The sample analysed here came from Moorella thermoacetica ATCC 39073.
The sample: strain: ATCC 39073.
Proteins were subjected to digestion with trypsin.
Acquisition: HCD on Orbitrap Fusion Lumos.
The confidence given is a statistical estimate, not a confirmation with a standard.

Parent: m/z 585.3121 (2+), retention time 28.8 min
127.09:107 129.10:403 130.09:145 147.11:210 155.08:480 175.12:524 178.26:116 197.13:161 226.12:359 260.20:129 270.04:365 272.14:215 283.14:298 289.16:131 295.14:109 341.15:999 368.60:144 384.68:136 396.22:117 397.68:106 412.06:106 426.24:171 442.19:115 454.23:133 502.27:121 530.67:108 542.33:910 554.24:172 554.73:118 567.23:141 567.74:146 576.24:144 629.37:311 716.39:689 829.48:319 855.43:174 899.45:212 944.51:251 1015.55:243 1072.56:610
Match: PGADISSPGQLK
Est. probability: 0.99
Formula: C50H84N14O18
Theoretical neutral mass: 1168.6088 Da
Precursor mass error: +0.7 ppm
Share of listed intensity explained: 66%
Backbone bonds with an ion: 9 of 11
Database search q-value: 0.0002
Order not shown by the fragments: P8-Q10
Matched peaks:
a2 127.09
y1-H2O 129.10
y1-NH3 130.09
y1 147.11
b2 155.08
b3 226.12
y2 260.20
internal PGQ 283.14
b4 341.15
internal PGQL 396.22
a5 426.24
b5 454.23
y5 542.33
y6 629.37
y7 716.39
y8 829.48
y9 944.51
y10 1015.55
y11 1072.56